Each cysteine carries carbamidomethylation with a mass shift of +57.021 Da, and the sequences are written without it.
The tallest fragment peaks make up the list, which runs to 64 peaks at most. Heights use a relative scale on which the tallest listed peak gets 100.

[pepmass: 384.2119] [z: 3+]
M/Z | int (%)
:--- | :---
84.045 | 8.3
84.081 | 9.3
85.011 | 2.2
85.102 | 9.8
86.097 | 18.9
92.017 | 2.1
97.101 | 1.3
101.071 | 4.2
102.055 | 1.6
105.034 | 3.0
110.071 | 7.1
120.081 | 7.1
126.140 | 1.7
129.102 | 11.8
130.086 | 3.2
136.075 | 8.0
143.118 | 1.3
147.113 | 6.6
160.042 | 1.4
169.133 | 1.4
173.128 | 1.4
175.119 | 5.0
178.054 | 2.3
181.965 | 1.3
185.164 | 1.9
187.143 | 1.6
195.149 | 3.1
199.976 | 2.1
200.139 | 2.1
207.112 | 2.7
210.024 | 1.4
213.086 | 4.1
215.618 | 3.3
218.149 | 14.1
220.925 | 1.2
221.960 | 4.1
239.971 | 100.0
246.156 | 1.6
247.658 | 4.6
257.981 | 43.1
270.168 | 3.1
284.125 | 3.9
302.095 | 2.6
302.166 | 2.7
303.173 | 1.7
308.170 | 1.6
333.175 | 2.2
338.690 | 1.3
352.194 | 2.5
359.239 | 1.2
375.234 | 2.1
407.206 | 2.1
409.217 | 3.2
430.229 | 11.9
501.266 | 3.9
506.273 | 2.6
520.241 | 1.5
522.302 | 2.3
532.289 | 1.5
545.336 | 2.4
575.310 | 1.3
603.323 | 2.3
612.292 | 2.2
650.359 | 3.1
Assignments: 84.05 -> imm Q-NH3 | 84.08 -> imm K-NH3 | 86.10 -> imm L/I | 101.07 -> imm Q | 110.07 -> imm H | 129.10 -> y1-H2O | 130.09 -> y1-NH3 | 147.11 -> y1 | 187.14 -> a2 | 200.14 -> y2-H2O | 215.62 -> y4^2+ | 218.15 -> y2 | 284.13 -> APD internal | 308.17 -> LHG internal | 333.18 -> y3 | 352.19 -> b3 | 409.22 -> b4 | 430.23 -> y4 | 501.27 -> y5 | 522.30 -> b5 | 612.29 -> y6-NH3 | 650.36 -> b6
Best match: TLHGLQAPDAK, secure, 99%
PTMs: none
Error: -0.3 ppm
Intensity explained: 34%
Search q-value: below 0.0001
Observed mass: 1149.614 Da
Order not shown by the fragments: T1-H3

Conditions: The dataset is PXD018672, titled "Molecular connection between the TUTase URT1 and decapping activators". Sample from Arabidopsis thaliana. Proteolytic enzyme: trypsin.